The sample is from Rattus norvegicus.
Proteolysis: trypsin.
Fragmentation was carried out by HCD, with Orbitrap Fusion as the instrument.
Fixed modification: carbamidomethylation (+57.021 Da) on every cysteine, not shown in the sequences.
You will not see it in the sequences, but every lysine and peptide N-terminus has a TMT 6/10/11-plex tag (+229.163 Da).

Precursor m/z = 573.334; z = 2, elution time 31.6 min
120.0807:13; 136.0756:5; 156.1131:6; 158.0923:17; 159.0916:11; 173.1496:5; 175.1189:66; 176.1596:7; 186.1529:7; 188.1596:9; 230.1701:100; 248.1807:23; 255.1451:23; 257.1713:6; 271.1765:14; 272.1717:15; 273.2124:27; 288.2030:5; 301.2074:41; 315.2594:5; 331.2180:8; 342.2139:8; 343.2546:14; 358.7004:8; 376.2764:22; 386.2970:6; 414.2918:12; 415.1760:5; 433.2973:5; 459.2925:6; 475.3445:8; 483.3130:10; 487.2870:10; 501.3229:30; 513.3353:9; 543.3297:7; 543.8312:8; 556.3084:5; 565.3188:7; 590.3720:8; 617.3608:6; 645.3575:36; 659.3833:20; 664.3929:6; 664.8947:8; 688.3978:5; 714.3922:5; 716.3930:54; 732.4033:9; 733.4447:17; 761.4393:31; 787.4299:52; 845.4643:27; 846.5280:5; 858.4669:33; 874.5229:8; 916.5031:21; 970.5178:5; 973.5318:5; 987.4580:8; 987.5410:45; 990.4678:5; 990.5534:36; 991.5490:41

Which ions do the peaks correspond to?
{"175.1189": "y1", "288.2030": "y2", "659.3833": "y7", "845.4643": "y8", "301.2074": "b1", "487.2870": "b2", "645.3575": "b4", "716.3930": "b5", "787.4299": "b6", "858.4669": "b7", "158.0923": "y1-NH3", "271.1765": "y2-NH3", "342.2139": "y3-NH3", "556.3084": "b3-H2O", "273.2124": "a1", "459.2925": "a2", "617.3608": "a4", "688.3978": "a5", "159.0916": "Imm-W", "230.1701": "intact tag"}

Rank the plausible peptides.
1. AWSAAAALR | 0.99

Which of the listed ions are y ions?
y1, y2, y7 and y8.

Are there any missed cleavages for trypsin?
No.

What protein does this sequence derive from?
Adenylyltransferase and sulfurtransferase MOCS3 (Mocs3, A0ABK0L1R3), residues 230 to 238.

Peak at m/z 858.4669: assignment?
At m/z 858.4669 the ion is b7, which denotes the first 7 residues (AWSAAAA), charge 1+.